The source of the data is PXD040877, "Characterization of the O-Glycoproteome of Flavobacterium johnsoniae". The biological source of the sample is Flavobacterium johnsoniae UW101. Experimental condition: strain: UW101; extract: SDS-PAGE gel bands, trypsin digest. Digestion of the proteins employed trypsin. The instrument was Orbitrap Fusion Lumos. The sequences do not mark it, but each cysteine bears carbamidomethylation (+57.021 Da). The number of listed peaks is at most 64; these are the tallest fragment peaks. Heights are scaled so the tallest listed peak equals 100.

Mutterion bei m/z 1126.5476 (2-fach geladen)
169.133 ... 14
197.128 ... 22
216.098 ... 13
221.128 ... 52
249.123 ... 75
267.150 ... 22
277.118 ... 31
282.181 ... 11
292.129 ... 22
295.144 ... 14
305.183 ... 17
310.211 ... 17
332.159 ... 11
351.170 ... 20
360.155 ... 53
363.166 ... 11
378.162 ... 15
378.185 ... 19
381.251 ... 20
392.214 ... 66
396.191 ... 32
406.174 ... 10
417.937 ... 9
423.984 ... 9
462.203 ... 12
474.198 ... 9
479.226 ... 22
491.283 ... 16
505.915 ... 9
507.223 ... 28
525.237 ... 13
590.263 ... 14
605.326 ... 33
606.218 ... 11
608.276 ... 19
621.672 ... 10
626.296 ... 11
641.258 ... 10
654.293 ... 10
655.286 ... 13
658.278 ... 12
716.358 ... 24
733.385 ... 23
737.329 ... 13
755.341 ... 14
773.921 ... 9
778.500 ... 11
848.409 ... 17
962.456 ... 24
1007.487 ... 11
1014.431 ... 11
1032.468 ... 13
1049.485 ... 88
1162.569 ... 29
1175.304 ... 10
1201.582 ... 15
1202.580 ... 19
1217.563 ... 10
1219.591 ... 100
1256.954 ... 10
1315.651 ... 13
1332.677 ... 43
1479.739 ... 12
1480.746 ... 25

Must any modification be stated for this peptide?
Negative.

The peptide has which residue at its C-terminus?
It is lysine (K).

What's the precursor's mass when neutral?
2251.081 Da, from (m/z − 1.00728) × 2.

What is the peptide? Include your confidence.
TFFETFFLGISNDQNVSGTK
Confidence: secure
Competing matches: -

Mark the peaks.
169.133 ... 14 [unassigned]
197.128 ... 22 [unassigned]
216.098 ... 13 [unassigned]
221.128 ... 52 [a2]
249.123 ... 75 [b2]
267.150 ... 22 [internal FF-28]
277.118 ... 31 [internal FE]
282.181 ... 11 [unassigned]
292.129 ... 22 [unassigned]
295.144 ... 14 [internal FF]
305.183 ... 17 [y3]
310.211 ... 17 [unassigned]
332.159 ... 11 [unassigned]
351.170 ... 20 [unassigned]
360.155 ... 53 [unassigned]
363.166 ... 11 [unassigned]
378.162 ... 15 [unassigned]
378.185 ... 19 [b3-18]
381.251 ... 20 [unassigned]
392.214 ... 66 [y4]
396.191 ... 32 [b3]
406.174 ... 10 [unassigned]
417.937 ... 9 [unassigned]
423.984 ... 9 [unassigned]
462.203 ... 12 [unassigned]
474.198 ... 9 [unassigned]
479.226 ... 22 [unassigned]
491.283 ... 16 [y5]
505.915 ... 9 [unassigned]
507.223 ... 28 [b4-18]
525.237 ... 13 [b4]
590.263 ... 14 [unassigned]
605.326 ... 33 [y6]
606.218 ... 11 [unassigned]
608.276 ... 19 [b5-18]
621.672 ... 10 [unassigned]
626.296 ... 11 [unassigned]
641.258 ... 10 [unassigned]
654.293 ... 10 [unassigned]
655.286 ... 13 [unassigned]
658.278 ... 12 [unassigned]
716.358 ... 24 [y7-17]
733.385 ... 23 [y7]
737.329 ... 13 [unassigned]
755.341 ... 14 [b6-18]
773.921 ... 9 [unassigned]
778.500 ... 11 [unassigned]
848.409 ... 17 [y8]
962.456 ... 24 [y9]
1007.487 ... 11 [unassigned]
1014.431 ... 11 [unassigned]
1032.468 ... 13 [y10-17]
1049.485 ... 88 [y10]
1162.569 ... 29 [y11]
1175.304 ... 10 [unassigned]
1201.582 ... 15 [y12-18]
1202.580 ... 19 [y12-18 13C]
1217.563 ... 10 [unassigned]
1219.591 ... 100 [y12]
1256.954 ... 10 [unassigned]
1315.651 ... 13 [y13-17]
1332.677 ... 43 [y13]
1479.739 ... 12 [y14]
1480.746 ... 25 [unassigned]

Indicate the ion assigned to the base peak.
What appears at m/z 1219.591 is y12, namely the last 12 residues (GISNDQNVSGTK), charge 1+.

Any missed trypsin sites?
There are none.